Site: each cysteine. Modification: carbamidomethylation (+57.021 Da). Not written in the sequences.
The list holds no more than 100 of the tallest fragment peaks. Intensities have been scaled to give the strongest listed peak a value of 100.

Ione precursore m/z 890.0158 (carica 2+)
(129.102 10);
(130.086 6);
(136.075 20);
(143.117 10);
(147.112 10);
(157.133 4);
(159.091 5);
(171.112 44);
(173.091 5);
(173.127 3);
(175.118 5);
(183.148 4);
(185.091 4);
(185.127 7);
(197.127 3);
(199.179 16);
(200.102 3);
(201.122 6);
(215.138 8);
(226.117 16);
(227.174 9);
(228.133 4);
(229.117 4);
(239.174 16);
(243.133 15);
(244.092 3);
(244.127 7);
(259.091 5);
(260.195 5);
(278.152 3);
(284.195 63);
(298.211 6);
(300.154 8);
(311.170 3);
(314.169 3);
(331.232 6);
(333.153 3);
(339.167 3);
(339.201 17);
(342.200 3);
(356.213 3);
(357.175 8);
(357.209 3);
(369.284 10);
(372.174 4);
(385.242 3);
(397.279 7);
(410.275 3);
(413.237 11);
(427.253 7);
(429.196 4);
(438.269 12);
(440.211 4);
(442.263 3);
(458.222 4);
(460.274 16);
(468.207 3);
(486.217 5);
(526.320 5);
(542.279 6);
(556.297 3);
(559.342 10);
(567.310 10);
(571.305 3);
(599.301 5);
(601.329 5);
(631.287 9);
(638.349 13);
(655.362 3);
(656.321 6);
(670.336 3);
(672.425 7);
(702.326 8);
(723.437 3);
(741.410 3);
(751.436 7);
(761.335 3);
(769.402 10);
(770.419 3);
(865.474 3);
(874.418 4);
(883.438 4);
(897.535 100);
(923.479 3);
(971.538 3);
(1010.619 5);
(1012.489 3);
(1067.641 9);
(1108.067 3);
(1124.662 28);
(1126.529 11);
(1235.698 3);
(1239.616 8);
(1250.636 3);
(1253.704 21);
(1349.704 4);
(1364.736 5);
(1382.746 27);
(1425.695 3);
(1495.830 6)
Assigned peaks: 147.112 = y1 +K | 260.195 = y2 +L | 331.232 = y3 +A | 460.274 = y4 +E | 559.342 = y5 +V | 672.425 = y6 +L | 897.535 = y8 +PQ | 1010.619 = y9 +I | 1067.641 = y10 +G | 1124.662 = y11 +G | 1253.704 = y12 +E | 1382.746 = y13 +E | 1495.830 = y14 +I | 171.112 = b2 +VA | 284.195 = b3 +L | 397.279 = b4 +I | 526.320 = b5 +E | 655.362 = b6 +E | 769.402 = b8 +GG | 129.102 = y1-H2O | 130.086 = y1-NH3 | 442.263 = y4-H2O | 1235.698 = y12-H2O | 1364.736 = y13-H2O | 143.117 = a2 | 369.284 = a4 | 741.410 = a8 | 157.133 = int AL-CO | 185.127 = int AL | 199.179 = int LI-CO | 201.122 = int VE-CO | 215.138 = int IE-CO | 226.117 = int PQ | 227.174 = int LI | 228.133 = int GGI | 229.117 = int VE | 243.133 = int IE | 244.092 = int EGG | 259.091 = int EE | 298.211 = int ALI | 300.154 = int VEA | 314.169 = int EAL | 339.201 = int IPQ | 342.200 = int LVE | 357.175 = int EGGI | 372.174 = int IEE | 413.237 = int LVEA | 427.253 = int ALIE | 429.196 = int IEEG | 438.269 = int PQLV | 567.310 = int PQLVE | 638.349 = int PQLVEA
Putative peptide: VALIEEGGIPQLVEALK (confident, 99%)
Error: -1.1 ppm | Share of listed intensity explained: 74% | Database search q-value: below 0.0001 | Protein's organism: Sparus aurata | Observed mass: 1778.017 Da | Order not fixed by the main ion series: V1-A2, P10-Q11

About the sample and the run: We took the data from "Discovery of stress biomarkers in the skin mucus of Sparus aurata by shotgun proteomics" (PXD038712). The sample was sourced from Sparus aurata. Sample conditions: material: skin mucus; treatment: hypoxia. Proteins were subjected to digestion with trypsin. MS used: Q Exactive.